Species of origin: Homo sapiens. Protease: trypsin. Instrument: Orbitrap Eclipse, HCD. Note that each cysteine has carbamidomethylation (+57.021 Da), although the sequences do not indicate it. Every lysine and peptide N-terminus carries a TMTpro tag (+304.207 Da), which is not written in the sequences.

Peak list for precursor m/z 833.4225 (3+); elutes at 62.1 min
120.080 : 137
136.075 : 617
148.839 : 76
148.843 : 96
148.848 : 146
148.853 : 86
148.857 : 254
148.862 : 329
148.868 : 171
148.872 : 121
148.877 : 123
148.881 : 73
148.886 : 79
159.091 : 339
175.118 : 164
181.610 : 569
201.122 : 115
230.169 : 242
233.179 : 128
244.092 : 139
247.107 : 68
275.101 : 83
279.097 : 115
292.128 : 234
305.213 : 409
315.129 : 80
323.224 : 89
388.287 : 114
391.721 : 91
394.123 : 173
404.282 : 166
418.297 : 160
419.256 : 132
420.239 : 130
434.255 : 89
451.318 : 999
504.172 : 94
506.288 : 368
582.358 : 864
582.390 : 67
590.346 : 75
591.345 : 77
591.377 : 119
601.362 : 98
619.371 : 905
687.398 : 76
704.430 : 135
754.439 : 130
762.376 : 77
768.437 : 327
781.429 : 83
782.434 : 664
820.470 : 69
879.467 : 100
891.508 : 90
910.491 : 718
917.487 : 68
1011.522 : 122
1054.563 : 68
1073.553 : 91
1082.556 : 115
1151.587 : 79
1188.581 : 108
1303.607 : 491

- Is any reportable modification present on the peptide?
  No, none to report.

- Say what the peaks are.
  {"451.318": "y1", "582.358": "y2", "768.437": "y3", "1011.522": "y5", "1082.556": "y6", "419.256": "b1", "506.288": "b2", "619.371": "b3", "782.434": "b4", "910.491": "b5", "1073.553": "b6", "1188.581": "b7", "1303.607": "b8", "879.467": "y4-NH3", "601.362": "b3-H2O", "591.377": "a3", "754.439": "a4", "201.122": "internal SL", "244.092": "internal DQ", "279.097": "internal YD", "292.128": "internal YQ", "315.129": "internal ADQ", "394.123": "internal YDD", "136.075": "immonium Y", "159.091": "immonium W", "305.213": "intact tag"}

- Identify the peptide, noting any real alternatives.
  NSLYQYDDIADQWMK - 0.99

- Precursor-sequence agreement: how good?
  We calculate m/z 833.4221, so the error is +0.5 ppm.

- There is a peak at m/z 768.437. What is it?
  Ion: y3. m/z: 768.437. Corresponds to the last 3 residues (WMK), charge 1+.